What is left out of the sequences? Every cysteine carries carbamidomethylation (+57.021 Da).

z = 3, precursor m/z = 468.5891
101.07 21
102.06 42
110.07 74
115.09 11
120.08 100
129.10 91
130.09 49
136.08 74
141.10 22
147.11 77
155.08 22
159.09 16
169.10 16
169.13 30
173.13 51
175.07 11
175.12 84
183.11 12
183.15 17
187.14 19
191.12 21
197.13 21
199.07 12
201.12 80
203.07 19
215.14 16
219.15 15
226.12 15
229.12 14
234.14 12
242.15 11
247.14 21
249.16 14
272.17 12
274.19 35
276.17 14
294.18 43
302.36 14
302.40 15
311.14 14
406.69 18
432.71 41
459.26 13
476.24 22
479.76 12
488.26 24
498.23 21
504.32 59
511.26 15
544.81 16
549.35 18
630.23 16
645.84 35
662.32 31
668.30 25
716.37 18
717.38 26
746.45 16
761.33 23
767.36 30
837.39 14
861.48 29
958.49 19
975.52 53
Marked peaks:
m/z 147.11: y1 +K
m/z 294.18: y2 +F
m/z 504.32: y4 +PI
m/z 746.45: y6 +NK
m/z 861.48: y7 +D
m/z 975.52: y8 +N
m/z 488.26: y8++
m/z 544.81: y9++ +I
m/z 645.84: y11++ +SD
m/z 201.12: b2 +LS
m/z 129.10: y1-H2O
m/z 130.09: y1-NH3
m/z 276.17: y2-H2O
m/z 958.49: y8-NH3
m/z 479.76: y8-NH3++
m/z 183.11: b2-H2O
m/z 173.13: a2
m/z 120.08: F immonium
Call: LSDINDNKPIFK
Match confidence: 99%
Precursor mass error: -0.1 ppm
Explained intensity: 42%
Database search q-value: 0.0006
Precursor neutral mass: 1402.745 Da
Stretches of unproven order: N7-K8, P9-I10

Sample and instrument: The study covers Mus musculus and Rattus norvegicus. Sample details: material: brain membrane fraction; treatment: none (input membranes); method: Q Exactive HF-X, HCD top25. Protease for the digest: trypsin. How were the ions fragmented? By HCD.